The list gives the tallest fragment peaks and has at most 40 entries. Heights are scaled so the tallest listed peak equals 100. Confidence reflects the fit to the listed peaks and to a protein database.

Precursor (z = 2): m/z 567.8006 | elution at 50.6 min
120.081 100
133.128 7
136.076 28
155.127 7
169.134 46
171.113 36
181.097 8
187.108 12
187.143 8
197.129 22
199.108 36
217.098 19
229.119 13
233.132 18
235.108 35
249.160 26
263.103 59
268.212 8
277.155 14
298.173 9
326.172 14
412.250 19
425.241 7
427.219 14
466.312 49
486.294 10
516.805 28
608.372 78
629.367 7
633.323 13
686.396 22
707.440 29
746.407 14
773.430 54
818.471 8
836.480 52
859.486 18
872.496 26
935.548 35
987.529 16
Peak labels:
y1 +K(+8) 155.127
y2 +I 268.212
y4 +PT 466.312
y6 +GY 686.396
y7 +S 773.430
y8 +V 872.496
y9 +D 987.529
b2 +FD 263.103
a2 235.108
internal PT-CO 171.113
internal PT-H2O 181.097
internal VS 187.108
internal PT 199.108
immonium F 120.081
immonium Y 136.076
Candidate: FDVSGYPTIK(+8), 0.50; or FDVSGYPTLK(+8), 0.50
Neutral mass: 1133.587 Da

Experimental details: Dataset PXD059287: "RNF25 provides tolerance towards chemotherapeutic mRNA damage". organism=Homo sapiens. Sample details: strain: HAP1; material: cells; dose: 5 µM; time: 4 hours; extract: diGly (ubiquitin remnant) peptide enrichment. The protease here was trypsin. The measurements used Q Exactive Plus as the mass spectrometer and HCD for fragmentation.